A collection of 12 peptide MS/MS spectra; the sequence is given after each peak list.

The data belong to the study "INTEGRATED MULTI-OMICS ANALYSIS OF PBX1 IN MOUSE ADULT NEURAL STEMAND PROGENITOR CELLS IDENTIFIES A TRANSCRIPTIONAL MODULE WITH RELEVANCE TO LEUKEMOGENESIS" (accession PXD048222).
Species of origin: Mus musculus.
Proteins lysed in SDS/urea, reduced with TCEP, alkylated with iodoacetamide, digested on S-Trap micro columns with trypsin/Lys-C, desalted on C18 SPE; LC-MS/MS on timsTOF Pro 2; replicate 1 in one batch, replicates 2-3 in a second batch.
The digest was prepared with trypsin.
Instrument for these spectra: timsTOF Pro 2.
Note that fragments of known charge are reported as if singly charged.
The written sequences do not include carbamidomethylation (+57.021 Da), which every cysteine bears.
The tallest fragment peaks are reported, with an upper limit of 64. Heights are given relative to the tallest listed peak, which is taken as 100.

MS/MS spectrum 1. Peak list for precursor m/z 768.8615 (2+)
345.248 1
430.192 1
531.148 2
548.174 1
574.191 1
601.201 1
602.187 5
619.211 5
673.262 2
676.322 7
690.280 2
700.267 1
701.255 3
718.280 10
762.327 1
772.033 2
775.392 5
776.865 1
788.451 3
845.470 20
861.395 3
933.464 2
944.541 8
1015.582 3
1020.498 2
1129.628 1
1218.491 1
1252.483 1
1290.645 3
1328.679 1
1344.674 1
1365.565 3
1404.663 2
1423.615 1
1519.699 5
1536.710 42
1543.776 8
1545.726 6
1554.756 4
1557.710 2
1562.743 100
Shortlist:
1) LSNDSSSAVGDLESR - highly likely, 90%
Chemical formula: C60H101N19O28 | Monoisotopic mass: 1535.7063 Da
Marked peaks:
345.248 1 none
430.192 1 b4
531.148 2 none
548.174 1 none
574.191 1 none
601.201 1 none
602.187 5 none
619.211 5 none
673.262 2 none
676.322 7 y6
690.280 2 none
700.267 1 none
701.255 3 none
718.280 10 none
762.327 1 b8
772.033 2 none
775.392 5 y7
776.865 1 none
788.451 3 none
845.470 20 none
861.395 3 b9
933.464 2 y9
944.541 8 none
1015.582 3 none
1020.498 2 y10
1129.628 1 none
1218.491 1 none
1252.483 1 none
1290.645 3 none
1328.679 1 none
1344.674 1 none
1365.565 3 none
1404.663 2 none
1423.615 1 y14
1519.699 5 none
1536.710 42 parent
1543.776 8 none
1545.726 6 none
1554.756 4 none
1557.710 2 none
1562.743 100 none

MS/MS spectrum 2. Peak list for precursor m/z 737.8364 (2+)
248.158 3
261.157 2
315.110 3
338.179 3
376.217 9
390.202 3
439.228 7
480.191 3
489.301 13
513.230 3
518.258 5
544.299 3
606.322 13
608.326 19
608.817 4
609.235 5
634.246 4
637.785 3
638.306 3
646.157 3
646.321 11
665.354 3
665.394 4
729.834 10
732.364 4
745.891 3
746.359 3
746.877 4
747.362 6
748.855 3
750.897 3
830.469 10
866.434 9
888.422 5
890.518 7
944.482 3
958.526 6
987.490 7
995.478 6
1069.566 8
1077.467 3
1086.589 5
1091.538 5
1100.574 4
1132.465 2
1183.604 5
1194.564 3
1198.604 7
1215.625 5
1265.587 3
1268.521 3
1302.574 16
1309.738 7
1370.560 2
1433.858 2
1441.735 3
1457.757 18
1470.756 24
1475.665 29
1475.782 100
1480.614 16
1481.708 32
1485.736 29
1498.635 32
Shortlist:
1) ATCFEEQGITYR - highly likely, 90%
Chemical formula: C63H95N17O22S | Monoisotopic mass: 1473.6558 Da
Marked peaks:
248.158 3 none
261.157 2 none
315.110 3 b3-18
338.179 3 y2
376.217 9 none
390.202 3 none
439.228 7 y3
480.191 3 b4
489.301 13 none
513.230 3 none
518.258 5 none
544.299 3 none
606.322 13 none
608.326 19 none
608.817 4 none
609.235 5 b5
634.246 4 none
637.785 3 none
638.306 3 none
646.157 3 none
646.321 11 none
665.354 3 none
665.394 4 none
729.834 10 none
732.364 4 none
745.891 3 none
746.359 3 none
746.877 4 none
747.362 6 none
748.855 3 none
750.897 3 none
830.469 10 none
866.434 9 y7
888.422 5 none
890.518 7 none
944.482 3 none
958.526 6 none
987.490 7 none
995.478 6 y8
1069.566 8 none
1077.467 3 none
1086.589 5 none
1091.538 5 none
1100.574 4 none
1132.465 2 none
1183.604 5 none
1194.564 3 none
1198.604 7 none
1215.625 5 none
1265.587 3 none
1268.521 3 none
1302.574 16 y10
1309.738 7 none
1370.560 2 none
1433.858 2 none
1441.735 3 none
1457.757 18 none
1470.756 24 none
1475.665 29 none
1475.782 100 none
1480.614 16 none
1481.708 32 none
1485.736 29 none
1498.635 32 none

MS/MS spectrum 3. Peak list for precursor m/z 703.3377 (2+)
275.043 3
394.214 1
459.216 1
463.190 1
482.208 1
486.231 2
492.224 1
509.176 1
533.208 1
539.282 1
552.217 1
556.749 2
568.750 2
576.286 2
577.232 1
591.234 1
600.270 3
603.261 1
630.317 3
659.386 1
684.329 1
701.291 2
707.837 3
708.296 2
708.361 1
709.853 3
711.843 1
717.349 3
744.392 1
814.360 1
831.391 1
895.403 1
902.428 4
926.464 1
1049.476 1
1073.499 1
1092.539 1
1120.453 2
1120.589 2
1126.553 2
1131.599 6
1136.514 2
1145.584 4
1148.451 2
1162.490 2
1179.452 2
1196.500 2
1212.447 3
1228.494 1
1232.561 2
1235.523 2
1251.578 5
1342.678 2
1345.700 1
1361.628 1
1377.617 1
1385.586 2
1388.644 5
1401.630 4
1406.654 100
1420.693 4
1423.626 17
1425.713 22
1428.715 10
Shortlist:
1) GVLSM[+15.9949]ANSGPNTNK - highly likely, 90%
Chemical formula: C56H96N18O22S | Monoisotopic mass: 1404.6667 Da
Marked peaks:
275.043 3 none
394.214 1 none
459.216 1 y4-17
463.190 1 none
482.208 1 none
486.231 2 b5-18
492.224 1 none
509.176 1 none
533.208 1 none
539.282 1 none
552.217 1 none
556.749 2 none
568.750 2 y11^2
576.286 2 none
577.232 1 none
591.234 1 none
600.270 3 none
603.261 1 none
630.317 3 y6
659.386 1 none
684.329 1 none
701.291 2 none
707.837 3 none
708.296 2 none
708.361 1 none
709.853 3 none
711.843 1 none
717.349 3 y7
744.392 1 none
814.360 1 y8-17
831.391 1 y8
895.403 1 none
902.428 4 y9
926.464 1 none
1049.476 1 none
1073.499 1 none
1092.539 1 none
1120.453 2 none
1120.589 2 none
1126.553 2 none
1131.599 6 none
1136.514 2 none
1145.584 4 none
1148.451 2 none
1162.490 2 none
1179.452 2 none
1196.500 2 none
1212.447 3 none
1228.494 1 none
1232.561 2 y12-17
1235.523 2 none
1251.578 5 none
1342.678 2 none
1345.700 1 none
1361.628 1 none
1377.617 1 none
1385.586 2 none
1388.644 5 none
1401.630 4 none
1406.654 100 none
1420.693 4 none
1423.626 17 none
1425.713 22 none
1428.715 10 none

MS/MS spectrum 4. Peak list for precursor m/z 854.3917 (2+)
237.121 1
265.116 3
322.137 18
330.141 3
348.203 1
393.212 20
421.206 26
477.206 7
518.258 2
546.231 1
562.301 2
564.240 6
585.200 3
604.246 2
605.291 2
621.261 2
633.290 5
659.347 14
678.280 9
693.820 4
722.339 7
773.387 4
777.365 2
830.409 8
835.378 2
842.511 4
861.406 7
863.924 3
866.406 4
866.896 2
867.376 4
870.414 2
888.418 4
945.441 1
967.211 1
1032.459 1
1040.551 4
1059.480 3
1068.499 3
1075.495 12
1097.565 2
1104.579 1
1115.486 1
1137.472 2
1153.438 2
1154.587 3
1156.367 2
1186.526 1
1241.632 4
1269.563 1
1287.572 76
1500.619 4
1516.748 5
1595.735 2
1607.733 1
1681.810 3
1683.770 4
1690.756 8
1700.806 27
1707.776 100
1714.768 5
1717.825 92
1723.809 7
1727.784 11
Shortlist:
1) TYGVPDPSNTGQMGGAR - highly likely, 90%
Chemical formula: C70H110N22O26S | Monoisotopic mass: 1706.7682 Da
Marked peaks:
237.121 1 a2
265.116 3 b2
322.137 18 b3
330.141 3 none
348.203 1 none
393.212 20 a4
421.206 26 b4
477.206 7 none
518.258 2 b5
546.231 1 none
562.301 2 none
564.240 6 none
585.200 3 none
604.246 2 none
605.291 2 a6
621.261 2 none
633.290 5 b6
659.347 14 none
678.280 9 none
693.820 4 y14^2
722.339 7 y15^2
773.387 4 none
777.365 2 y8
830.409 8 none
835.378 2 none
842.511 4 none
861.406 7 none
863.924 3 none
866.406 4 none
866.896 2 none
867.376 4 none
870.414 2 none
888.418 4 none
945.441 1 none
967.211 1 none
1032.459 1 b10
1040.551 4 none
1059.480 3 none
1068.499 3 none
1075.495 12 y11
1097.565 2 none
1104.579 1 none
1115.486 1 none
1137.472 2 none
1153.438 2 none
1154.587 3 none
1156.367 2 none
1186.526 1 none
1241.632 4 none
1269.563 1 y13-18
1287.572 76 y13
1500.619 4 none
1516.748 5 none
1595.735 2 none
1607.733 1 none
1681.810 3 none
1683.770 4 none
1690.756 8 none
1700.806 27 none
1707.776 100 parent
1714.768 5 none
1717.825 92 none
1723.809 7 none
1727.784 11 none

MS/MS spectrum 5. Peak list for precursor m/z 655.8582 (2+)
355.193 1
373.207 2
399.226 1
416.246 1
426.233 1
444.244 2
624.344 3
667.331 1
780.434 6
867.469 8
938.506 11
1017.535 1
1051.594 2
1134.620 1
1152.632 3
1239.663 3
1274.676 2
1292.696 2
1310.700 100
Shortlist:
1) ASTLASGVSSRFK - almost certain, 99%
Chemical formula: C56H95N17O19 | Monoisotopic mass: 1309.6990 Da
Marked peaks:
355.193 1 b4-18
373.207 2 b4
399.226 1 none
416.246 1 none
426.233 1 b5-18
444.244 2 b5
624.344 3 y5
667.331 1 none
780.434 6 y7
867.469 8 y8
938.506 11 y9
1017.535 1 b11
1051.594 2 y10
1134.620 1 y11-18
1152.632 3 y11
1239.663 3 y12
1274.676 2 none
1292.696 2 none
1310.700 100 parent

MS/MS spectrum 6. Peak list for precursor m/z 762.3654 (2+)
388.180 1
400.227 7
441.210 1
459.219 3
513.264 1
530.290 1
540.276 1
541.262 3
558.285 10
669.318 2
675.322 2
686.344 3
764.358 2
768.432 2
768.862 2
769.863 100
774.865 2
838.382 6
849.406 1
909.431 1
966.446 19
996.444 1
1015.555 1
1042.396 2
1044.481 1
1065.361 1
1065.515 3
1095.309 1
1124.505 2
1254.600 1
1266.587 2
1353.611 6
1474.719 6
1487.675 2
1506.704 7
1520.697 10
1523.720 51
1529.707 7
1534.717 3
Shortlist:
1) AVSSNVGAYM[+15.9949]QPGAR - almost certain, 99%
Chemical formula: C63H102N20O22S | Monoisotopic mass: 1522.7198 Da
Marked peaks:
388.180 1 VSSN internal
400.227 7 y4
441.210 1 b5-18
459.219 3 b5
513.264 1 none
530.290 1 a6
540.276 1 b6-18
541.262 3 b6-17
558.285 10 b6
669.318 2 b8-17
675.322 2 y6
686.344 3 b8
764.358 2 none
768.432 2 none
768.862 2 none
769.863 100 none
774.865 2 none
838.382 6 y7
849.406 1 b9
909.431 1 y8
966.446 19 y9
996.444 1 b10
1015.555 1 none
1042.396 2 none
1044.481 1 none
1065.361 1 none
1065.515 3 y10
1095.309 1 none
1124.505 2 b11
1254.600 1 none
1266.587 2 y12
1353.611 6 y13
1474.719 6 none
1487.675 2 none
1506.704 7 none
1520.697 10 none
1523.720 51 parent
1529.707 7 none
1534.717 3 none

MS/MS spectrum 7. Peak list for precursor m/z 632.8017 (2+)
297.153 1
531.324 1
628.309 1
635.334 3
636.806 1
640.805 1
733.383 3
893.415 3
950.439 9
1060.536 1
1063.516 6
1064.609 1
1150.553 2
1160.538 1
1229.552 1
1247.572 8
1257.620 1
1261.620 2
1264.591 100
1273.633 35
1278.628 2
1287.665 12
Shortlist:
1) NSIGCSDVEKR - highly likely, 90%
Chemical formula: C49H85N17O20S | Monoisotopic mass: 1263.5877 Da
Marked peaks:
297.153 1 b3-18
531.324 1 y4
628.309 1 none
635.334 3 none
636.806 1 none
640.805 1 none
733.383 3 y6
893.415 3 y7
950.439 9 y8
1060.536 1 none
1063.516 6 y9
1064.609 1 none
1150.553 2 y10
1160.538 1 none
1229.552 1 none
1247.572 8 none
1257.620 1 none
1261.620 2 none
1264.591 100 parent
1273.633 35 none
1278.628 2 none
1287.665 12 none

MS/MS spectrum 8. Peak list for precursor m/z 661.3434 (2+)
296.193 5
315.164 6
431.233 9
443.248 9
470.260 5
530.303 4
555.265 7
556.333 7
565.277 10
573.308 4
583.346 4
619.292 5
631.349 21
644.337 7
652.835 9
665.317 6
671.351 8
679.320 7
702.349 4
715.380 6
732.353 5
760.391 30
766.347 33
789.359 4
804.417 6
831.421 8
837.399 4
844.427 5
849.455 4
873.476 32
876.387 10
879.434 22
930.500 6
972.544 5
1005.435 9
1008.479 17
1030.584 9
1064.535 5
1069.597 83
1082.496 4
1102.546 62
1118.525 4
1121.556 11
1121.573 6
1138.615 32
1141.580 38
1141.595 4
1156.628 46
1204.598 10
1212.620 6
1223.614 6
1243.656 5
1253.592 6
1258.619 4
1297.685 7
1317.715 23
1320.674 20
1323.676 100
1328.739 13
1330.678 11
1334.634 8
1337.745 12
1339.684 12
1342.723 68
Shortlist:
1) VTLELSNGSM[+15.9949]VR - highly likely, 90%
Chemical formula: C54H96N16O20S | Monoisotopic mass: 1320.6708 Da
Marked peaks:
296.193 5 b3-18
315.164 6 none
431.233 9 none
443.248 9 b4
470.260 5 none
530.303 4 none
555.265 7 none
556.333 7 b5
565.277 10 y5
573.308 4 none
583.346 4 none
619.292 5 none
631.349 21 none
644.337 7 none
652.835 9 parent-17^2
665.317 6 none
671.351 8 none
679.320 7 y6
702.349 4 y7-64
715.380 6 none
732.353 5 none
760.391 30 none
766.347 33 y7
789.359 4 none
804.417 6 none
831.421 8 none
837.399 4 none
844.427 5 none
849.455 4 none
873.476 32 none
876.387 10 none
879.434 22 y8
930.500 6 none
972.544 5 none
1005.435 9 none
1008.479 17 y9
1030.584 9 none
1064.535 5 none
1069.597 83 none
1082.496 4 none
1102.546 62 none
1118.525 4 none
1121.556 11 y10
1121.573 6 none
1138.615 32 none
1141.580 38 none
1141.595 4 none
1156.628 46 none
1204.598 10 y11-18
1212.620 6 none
1223.614 6 none
1243.656 5 none
1253.592 6 none
1258.619 4 none
1297.685 7 none
1317.715 23 none
1320.674 20 none
1323.676 100 none
1328.739 13 none
1330.678 11 none
1334.634 8 none
1337.745 12 none
1339.684 12 none
1342.723 68 none

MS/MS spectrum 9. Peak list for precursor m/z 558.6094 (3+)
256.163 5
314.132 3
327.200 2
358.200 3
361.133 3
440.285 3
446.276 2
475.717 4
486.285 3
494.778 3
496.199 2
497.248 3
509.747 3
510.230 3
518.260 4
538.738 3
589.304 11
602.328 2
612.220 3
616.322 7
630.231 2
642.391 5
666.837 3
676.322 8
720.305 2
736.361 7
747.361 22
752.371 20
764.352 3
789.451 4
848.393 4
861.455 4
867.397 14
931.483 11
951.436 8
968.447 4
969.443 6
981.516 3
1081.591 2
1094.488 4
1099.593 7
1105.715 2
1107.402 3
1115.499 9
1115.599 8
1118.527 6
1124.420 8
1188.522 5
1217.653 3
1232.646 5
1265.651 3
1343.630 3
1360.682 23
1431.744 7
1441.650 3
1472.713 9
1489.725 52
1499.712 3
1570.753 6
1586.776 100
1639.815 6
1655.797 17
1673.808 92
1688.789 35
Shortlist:
1) SPEEDQQAFRPLEK - almost certain, 99%
Chemical formula: C72H112N20O26 | Monoisotopic mass: 1672.8057 Da
Marked peaks:
256.163 5 none
314.132 3 b3
327.200 2 none
358.200 3 none
361.133 3 none
440.285 3 none
446.276 2 none
475.717 4 none
486.285 3 y4
494.778 3 y8^2
496.199 2 none
497.248 3 y12^3
509.747 3 none
510.230 3 none
518.260 4 none
538.738 3 none
589.304 11 none
602.328 2 none
612.220 3 none
616.322 7 y10^2
630.231 2 none
642.391 5 y5
666.837 3 none
676.322 8 none
720.305 2 none
736.361 7 y12-18^2
747.361 22 none
752.371 20 none
764.352 3 b13^2
789.451 4 y6
848.393 4 none
861.455 4 none
867.397 14 none
931.483 11 none
951.436 8 none
968.447 4 none
969.443 6 none
981.516 3 none
1081.591 2 none
1094.488 4 none
1099.593 7 y9-17
1105.715 2 none
1107.402 3 none
1115.499 9 none
1115.599 8 none
1118.527 6 none
1124.420 8 none
1188.522 5 b10
1217.653 3 none
1232.646 5 none
1265.651 3 none
1343.630 3 y11-17
1360.682 23 y11
1431.744 7 none
1441.650 3 none
1472.713 9 y12-17
1489.725 52 y12
1499.712 3 none
1570.753 6 none
1586.776 100 y13
1639.815 6 none
1655.797 17 none
1673.808 92 parent
1688.789 35 none

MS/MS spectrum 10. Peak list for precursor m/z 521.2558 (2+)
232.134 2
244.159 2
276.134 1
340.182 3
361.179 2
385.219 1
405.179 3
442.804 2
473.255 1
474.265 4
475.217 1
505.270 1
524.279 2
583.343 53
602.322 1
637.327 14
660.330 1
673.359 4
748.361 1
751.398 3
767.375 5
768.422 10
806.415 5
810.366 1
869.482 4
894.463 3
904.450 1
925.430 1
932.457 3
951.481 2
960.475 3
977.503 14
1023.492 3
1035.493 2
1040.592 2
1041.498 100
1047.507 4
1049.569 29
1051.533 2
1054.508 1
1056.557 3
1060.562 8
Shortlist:
1) M[+15.9949]KEYLEGR - highly likely, 90%
Chemical formula: C44H72N12O15S | Monoisotopic mass: 1040.4961 Da
Marked peaks:
232.134 2 none
244.159 2 none
276.134 1 b2
340.182 3 none
361.179 2 y3
385.219 1 none
405.179 3 b3
442.804 2 none
473.255 1 none
474.265 4 y4
475.217 1 none
505.270 1 none
524.279 2 none
583.343 53 none
602.322 1 none
637.327 14 y5
660.330 1 none
673.359 4 none
748.361 1 y6-18
751.398 3 none
767.375 5 none
768.422 10 none
806.415 5 none
810.366 1 b6
869.482 4 none
894.463 3 y7
904.450 1 none
925.430 1 none
932.457 3 none
951.481 2 none
960.475 3 none
977.503 14 none
1023.492 3 none
1035.493 2 none
1040.592 2 none
1041.498 100 parent
1047.507 4 none
1049.569 29 none
1051.533 2 none
1054.508 1 none
1056.557 3 none
1060.562 8 none

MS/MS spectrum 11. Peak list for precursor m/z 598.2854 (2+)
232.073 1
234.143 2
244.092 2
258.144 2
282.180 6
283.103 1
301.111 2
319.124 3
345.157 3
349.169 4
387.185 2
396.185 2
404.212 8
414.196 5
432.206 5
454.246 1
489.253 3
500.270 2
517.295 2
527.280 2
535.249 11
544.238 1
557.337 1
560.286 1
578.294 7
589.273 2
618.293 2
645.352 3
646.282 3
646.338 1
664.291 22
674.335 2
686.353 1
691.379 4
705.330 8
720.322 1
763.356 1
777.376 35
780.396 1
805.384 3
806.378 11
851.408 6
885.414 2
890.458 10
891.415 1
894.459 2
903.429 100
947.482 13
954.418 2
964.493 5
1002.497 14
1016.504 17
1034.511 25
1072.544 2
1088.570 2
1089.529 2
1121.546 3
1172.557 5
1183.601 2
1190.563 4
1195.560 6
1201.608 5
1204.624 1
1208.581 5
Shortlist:
1) CALCIGGMSVK - highly likely, 90%
Chemical formula: C48H86N14O15S3 | Monoisotopic mass: 1194.5559 Da
Marked peaks:
232.073 1 b2
234.143 2 none
244.092 2 none
258.144 2 none
282.180 6 none
283.103 1 none
301.111 2 none
319.124 3 none
345.157 3 b3
349.169 4 none
387.185 2 none
396.185 2 none
404.212 8 none
414.196 5 none
432.206 5 none
454.246 1 none
489.253 3 none
500.270 2 none
517.295 2 none
527.280 2 none
535.249 11 none
544.238 1 none
557.337 1 none
560.286 1 y6-18
578.294 7 y6
589.273 2 parent-18^2
618.293 2 none
645.352 3 none
646.282 3 none
646.338 1 none
664.291 22 none
674.335 2 none
686.353 1 none
691.379 4 y7
705.330 8 none
720.322 1 none
763.356 1 none
777.376 35 none
780.396 1 none
805.384 3 none
806.378 11 none
851.408 6 y8
885.414 2 none
890.458 10 none
891.415 1 none
894.459 2 none
903.429 100 none
947.482 13 none
954.418 2 none
964.493 5 y9
1002.497 14 none
1016.504 17 none
1034.511 25 none
1072.544 2 none
1088.570 2 none
1089.529 2 none
1121.546 3 none
1172.557 5 none
1183.601 2 none
1190.563 4 none
1195.560 6 parent
1201.608 5 none
1204.624 1 none
1208.581 5 none

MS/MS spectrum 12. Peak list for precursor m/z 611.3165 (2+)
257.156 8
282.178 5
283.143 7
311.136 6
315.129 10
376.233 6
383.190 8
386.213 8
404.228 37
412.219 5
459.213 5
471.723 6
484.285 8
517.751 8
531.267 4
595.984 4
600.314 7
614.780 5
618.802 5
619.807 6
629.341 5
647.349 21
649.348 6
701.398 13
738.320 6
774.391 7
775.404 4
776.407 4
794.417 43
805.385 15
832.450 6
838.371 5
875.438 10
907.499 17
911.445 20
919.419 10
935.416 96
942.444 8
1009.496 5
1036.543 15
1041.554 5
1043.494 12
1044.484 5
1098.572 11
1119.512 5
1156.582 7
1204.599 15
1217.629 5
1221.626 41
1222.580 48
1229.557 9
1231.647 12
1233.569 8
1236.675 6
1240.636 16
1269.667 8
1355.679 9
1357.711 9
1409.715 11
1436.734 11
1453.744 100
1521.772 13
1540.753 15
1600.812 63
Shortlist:
1) ANELFYLSHK - highly likely, 90%
Chemical formula: C57H84N14O16 | Monoisotopic mass: 1220.6190 Da
Marked peaks:
257.156 8 none
282.178 5 none
283.143 7 none
311.136 6 none
315.129 10 b3
376.233 6 none
383.190 8 none
386.213 8 none
404.228 37 none
412.219 5 none
459.213 5 none
471.723 6 none
484.285 8 y4
517.751 8 none
531.267 4 none
595.984 4 none
600.314 7 none
614.780 5 none
618.802 5 none
619.807 6 none
629.341 5 y5-18
647.349 21 y5
649.348 6 none
701.398 13 none
738.320 6 none
774.391 7 none
775.404 4 none
776.407 4 y6-18
794.417 43 y6
805.385 15 none
832.450 6 none
838.371 5 none
875.438 10 none
907.499 17 y7
911.445 20 none
919.419 10 none
935.416 96 none
942.444 8 none
1009.496 5 none
1036.543 15 y8
1041.554 5 none
1043.494 12 none
1044.484 5 none
1098.572 11 none
1119.512 5 none
1156.582 7 none
1204.599 15 none
1217.629 5 none
1221.626 41 parent
1222.580 48 none
1229.557 9 none
1231.647 12 none
1233.569 8 none
1236.675 6 none
1240.636 16 none
1269.667 8 none
1355.679 9 none
1357.711 9 none
1409.715 11 none
1436.734 11 none
1453.744 100 none
1521.772 13 none
1540.753 15 none
1600.812 63 none